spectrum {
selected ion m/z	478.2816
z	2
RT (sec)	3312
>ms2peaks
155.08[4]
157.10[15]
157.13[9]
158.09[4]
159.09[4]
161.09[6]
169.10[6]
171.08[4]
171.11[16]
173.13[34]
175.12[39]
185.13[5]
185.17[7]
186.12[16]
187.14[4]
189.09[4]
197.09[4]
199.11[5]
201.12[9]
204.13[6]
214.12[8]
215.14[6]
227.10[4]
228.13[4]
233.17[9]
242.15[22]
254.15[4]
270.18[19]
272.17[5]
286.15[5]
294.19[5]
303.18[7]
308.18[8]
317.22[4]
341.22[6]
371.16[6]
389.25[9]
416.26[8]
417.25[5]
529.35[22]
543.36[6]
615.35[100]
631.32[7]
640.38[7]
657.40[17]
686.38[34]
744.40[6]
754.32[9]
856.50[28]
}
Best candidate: VGLAPETIR, 50% / VGLAPETLR, 50%
Precursor neutral mass: 954.549 Da
Labelled peaks, assuming the first: 615.35 is y5, 175.12 is y1, 686.38 is y6, 856.50 is y8, 242.15 is internal GLA, 270.18 is b3, 171.11 is internal GL, 157.10 is b2, 157.13 is internal LA-CO, 389.25 is y3, 308.18 is y5(2+), 215.14 is internal TI, 341.22 is b4, 169.10 is internal AP, 185.13 is internal LA, 199.11 is internal PE-CO, 227.10 is internal PE, 187.14 is internal TI-CO, 158.09 is y1-NH3

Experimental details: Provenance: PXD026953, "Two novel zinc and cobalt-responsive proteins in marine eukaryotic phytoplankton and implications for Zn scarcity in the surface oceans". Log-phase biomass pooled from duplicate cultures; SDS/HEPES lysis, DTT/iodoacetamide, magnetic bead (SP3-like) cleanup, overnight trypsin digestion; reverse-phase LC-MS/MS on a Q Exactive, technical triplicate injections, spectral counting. Conditions of this sample: organism: Thalassiosira pseudonana; strain: CCMP1335; material: whole cells; treatment: cobalt added (no zinc); time: log phase; medium: EDTA-buffered trace metal seawater medium. The peptides result from digestion with trypsin. MS used: Q Exactive.